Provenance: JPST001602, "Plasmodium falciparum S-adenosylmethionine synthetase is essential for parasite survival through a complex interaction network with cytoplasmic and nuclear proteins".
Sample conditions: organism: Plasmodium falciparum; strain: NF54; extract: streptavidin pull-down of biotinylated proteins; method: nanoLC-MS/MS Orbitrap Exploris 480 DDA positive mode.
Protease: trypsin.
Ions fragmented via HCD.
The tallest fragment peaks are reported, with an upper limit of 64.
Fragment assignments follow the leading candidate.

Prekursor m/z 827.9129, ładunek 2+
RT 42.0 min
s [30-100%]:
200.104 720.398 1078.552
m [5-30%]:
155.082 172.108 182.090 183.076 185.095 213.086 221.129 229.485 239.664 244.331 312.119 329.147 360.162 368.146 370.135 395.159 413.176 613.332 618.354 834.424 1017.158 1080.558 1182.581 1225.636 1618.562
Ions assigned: 720.398 = y6 | 834.424 = y7 +N | 1078.552 = y9 +PF | 1225.636 = y10 +F | 200.104 = b2 +QA | 329.147 = b3 +E | 182.090 = b2-H2O | 183.076 = b2-NH3 | 312.119 = b3-NH3 | 172.108 = a2
Candidate: QAETFPFNPFDLTK (0.90)
Chemical formula: C78H111N17O23 | Cleavages seen: 6 of 13 | Precursor neutral mass: 1653.811 Da | Order not fixed by the main ion series: Q1-A2, P6-F7, P9-K14